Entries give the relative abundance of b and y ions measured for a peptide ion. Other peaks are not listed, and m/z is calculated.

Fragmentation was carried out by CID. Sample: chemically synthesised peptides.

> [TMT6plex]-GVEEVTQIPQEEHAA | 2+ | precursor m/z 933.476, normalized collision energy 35
1568.8005 11 [b12]
1439.7579 4 [b11]
1351.6488 3 [y12]
1310.7153 4 [b10]
1222.6062 2 [y11]
1123.5378 5 [y10]
1085.6040 100 [b8]
972.5200 32 [b7]
894.4316 12 [y8]
888.9519 65 [b14++]
853.4333 60 [b13++]
844.4614 13 [b6]
781.3475 71 [y7]
743.4137 14 [b5]
684.2947 1 [y6]
676.3281 2 [y12++]
644.3453 8 [b4]
556.2361 2 [y5]
515.3027 4 [b3]
427.1936 2 [y4]
386.2601 2 [b2]
298.1510 3 [y3]

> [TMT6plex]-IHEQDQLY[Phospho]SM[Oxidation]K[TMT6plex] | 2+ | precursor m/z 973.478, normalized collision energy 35
1603.7025 14 [y10]
1570.6810 4 [b10]
1466.6436 2 [y9]
1423.6456 4 [b9]
1337.6010 5 [y8]
1336.6136 9 [b8]
1209.5424 12 [y7]
1094.5155 8 [y6]
1093.5840 15 [b7]
980.4999 6 [b6]
966.4569 1 [y5]
853.3728 44 [y4]
852.4413 100 [b5]
802.3549 26 [y10++]
785.8442 3 [b10++]
737.4144 16 [b4]
712.3265 4 [b9++]
668.8104 2 [b8++]
610.3431 11 [y3]
609.3558 24 [b3]
547.7614 3 [y6++]
523.3112 3 [y2]
490.7536 3 [b6++]
483.7321 1 [y5++]
480.3132 12 [b2]
376.2757 16 [y1]
343.2543 13 [b1]

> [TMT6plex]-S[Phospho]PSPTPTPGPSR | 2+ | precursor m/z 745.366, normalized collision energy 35
1131.5284 1 [b9]
1093.5636 100 [y11]
996.5109 3 [y10]
977.4542 3 [b7]
909.4789 38 [y9]
812.4261 3 [y8]
779.3538 4 [b5]
711.3784 21 [y7]
678.3062 7 [b4]
614.3256 1 [y6]
581.2534 2 [b3]
513.2780 24 [y5]
416.2252 1 [y4]
397.1686 40 [b1]
359.2037 1 [y3]

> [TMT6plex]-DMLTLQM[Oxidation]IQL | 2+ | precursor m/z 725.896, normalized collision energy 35
1191.6315 100 [b8]
1078.5474 47 [b7]
975.5543 4 [y8]
931.5120 65 [b6]
862.4703 28 [y7]
803.4534 65 [b5]
761.4226 14 [y6]
690.3694 32 [b4]
648.3385 39 [y5]
589.3217 49 [b3]
520.2800 26 [y4]
476.2376 5 [b2]
373.2445 9 [y3]
345.1971 4 [b1]
260.1605 25 [y2]

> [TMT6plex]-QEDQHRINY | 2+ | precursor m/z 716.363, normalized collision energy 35
1074.4963 9 [y8]
945.4537 12 [y7]
867.4158 6 [b5]
830.4268 83 [y6]
730.3569 8 [b4]
625.8256 63 [b8++]
602.2983 100 [b3]
568.8041 13 [b7++]
565.3093 7 [y4]
512.2621 19 [b6++]
487.2714 15 [b2]
473.2305 1 [y7++]
434.2115 2 [b5++]
358.2288 8 [b1]

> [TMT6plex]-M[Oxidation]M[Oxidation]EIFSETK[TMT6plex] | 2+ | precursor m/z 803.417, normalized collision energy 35
1230.5583 29 [b8]
1229.6285 22 [y8]
1129.5107 40 [b7]
1082.5931 18 [y7]
1000.4681 9 [b6]
953.5505 69 [y6]
913.4361 22 [b5]
840.4664 80 [y5]
766.3677 36 [b4]
693.3980 73 [y4]
653.2836 24 [b3]
615.3179 60 [y8++]
606.3660 31 [y3]
524.2410 7 [b2]
477.3234 100 [y2]
377.2056 33 [b1]
376.2757 40 [y1]

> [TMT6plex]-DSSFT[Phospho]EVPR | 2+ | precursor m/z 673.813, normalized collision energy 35
1172.5074 3 [b8]
1075.4546 100 [b7]
1002.4292 14 [y8]
976.3862 13 [b6]
915.3972 3 [y7]
847.3436 5 [b5]
828.3652 3 [y6]
666.3297 8 [b4]
519.2612 4 [b3]
501.7182 14 [y8++]
500.2827 61 [y4]
432.2292 4 [b2]
414.6862 1 [y6++]
371.2401 47 [y3]
345.1971 18 [b1]
272.1717 83 [y2]